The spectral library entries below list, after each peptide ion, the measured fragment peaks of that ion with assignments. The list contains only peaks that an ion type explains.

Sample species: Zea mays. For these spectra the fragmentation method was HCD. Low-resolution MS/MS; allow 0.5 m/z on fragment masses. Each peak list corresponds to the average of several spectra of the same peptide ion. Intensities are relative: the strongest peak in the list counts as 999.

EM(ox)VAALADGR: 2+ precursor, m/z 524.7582
258.97 722 b2-H2O
277.01 348 b2
358.04 482 b3-H2O
418.11 307 y4
429.05 289 b4-H2O
500.13 84 b5-H2O
531.21 480 y5
532.19 108 y5 isotope
602.26 774 y6
673.29 999 y7
674.30 337 y7 isotope
772.36 739 y8
Assignment confidence: confident

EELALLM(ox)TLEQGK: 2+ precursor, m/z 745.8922
204.15 310 y2
231.11 471 a2
241.09 336 b2-H2O
259.10 832 b2
314.22 340 y3-H2O
332.25 406 y3
354.20 999 b3-H2O
372.25 473 b3
425.25 677 b4-H2O
443.28 436 b4
461.28 443 y4
538.33 240 b5-H2O
556.43 227 b5
574.43 250 y5
675.46 580 y6
676.55 203 y6 isotope
822.45 765 y7
823.51 300 y7 isotope
935.56 985 y8
936.59 336 y8 isotope
1048.66 647 y9
1049.56 279 y9 isotope
1119.67 412 y10
Assignment confidence: confident

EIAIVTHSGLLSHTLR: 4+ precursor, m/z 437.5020
157.13 942 y1-H2O
175.18 403 y1
195.14 284 y3^2+
215.14 802 a2
263.79 265 y4^2+ or b5^2+
307.27 183 y5^2+
374.43 486 y10^3+
389.31 605 y3
408.02 419 y11^3+
441.16 186 y12^3+
448.81 175 y8^2+
492.59 459 y9^2+
508.33 192 b5-H2O or y4-H2O
526.41 483 y4 or b5
561.11 641 y10^2+
611.65 298 y11^2+ or b12^2+
613.43 999 y5
614.42 298 y5 isotope
726.52 482 y6
727.46 192 y6 isotope
896.63 532 y8
897.62 262 y8 isotope
983.62 859 y9
984.62 500 y9 isotope
Assignment confidence: confident

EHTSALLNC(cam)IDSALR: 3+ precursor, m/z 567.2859
134.08 95 b2^2+
175.13 187 y1
228.22 91 b4^2+
249.19 82 b2-H2O
267.17 131 b2
271.24 61 y2-NH3
359.29 60 y3
368.30 58 b3
446.38 454 y4
447.39 95 y4 isotope
508.31 199 b5-H2O
509.34 61 b5-H2O isotope
526.36 176 b5
543.36 71 y5-H2O
561.39 999 y5
562.37 259 y5 isotope
611.42 65 a6
621.41 178 b6-H2O
622.41 56 b6-H2O isotope
639.41 437 b6
640.40 126 b6 isotope
674.49 349 y6
675.49 135 y6 isotope
734.48 81 b7-H2O
752.50 199 b7
753.48 81 b7 isotope
834.49 231 y7
835.51 109 y7 isotope
866.52 62 b8
931.52 58 y8-NH3
948.49 175 y8
949.55 79 y8 isotope
Assignment confidence: confident